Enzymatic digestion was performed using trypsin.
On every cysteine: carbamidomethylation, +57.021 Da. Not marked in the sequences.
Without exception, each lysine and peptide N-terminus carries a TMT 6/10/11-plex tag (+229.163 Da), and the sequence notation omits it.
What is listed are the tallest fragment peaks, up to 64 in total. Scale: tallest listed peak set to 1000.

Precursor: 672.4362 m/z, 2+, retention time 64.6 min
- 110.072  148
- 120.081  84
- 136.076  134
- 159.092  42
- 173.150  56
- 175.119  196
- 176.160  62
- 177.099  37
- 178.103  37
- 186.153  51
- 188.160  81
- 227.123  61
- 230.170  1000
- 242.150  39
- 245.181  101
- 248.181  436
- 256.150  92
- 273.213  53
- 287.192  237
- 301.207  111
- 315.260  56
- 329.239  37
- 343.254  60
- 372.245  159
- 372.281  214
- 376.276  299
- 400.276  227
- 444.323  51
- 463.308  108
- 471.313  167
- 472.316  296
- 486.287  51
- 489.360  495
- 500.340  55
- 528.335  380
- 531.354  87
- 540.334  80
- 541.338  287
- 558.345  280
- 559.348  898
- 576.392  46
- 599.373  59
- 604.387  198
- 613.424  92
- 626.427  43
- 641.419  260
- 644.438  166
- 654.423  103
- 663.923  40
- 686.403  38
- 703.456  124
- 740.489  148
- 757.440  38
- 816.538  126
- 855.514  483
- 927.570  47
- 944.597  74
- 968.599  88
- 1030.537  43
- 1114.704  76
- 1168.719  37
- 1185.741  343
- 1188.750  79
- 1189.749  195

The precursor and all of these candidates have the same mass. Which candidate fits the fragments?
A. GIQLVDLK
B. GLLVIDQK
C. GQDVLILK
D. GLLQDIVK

A, i.e. GIQLVDLK.

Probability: 99%
Identified fragments:
230.170 tag ion
287.192 b1
372.281 a2
376.276 y1
400.276 b2
489.360 y2
500.340 a3
528.335 b3
604.387 y3
613.424 a4
641.419 b4
663.923 p-NH3++
703.456 y4
740.489 b5
816.538 y5
855.514 b6
927.570 y6-NH3
944.597 y6
968.599 b7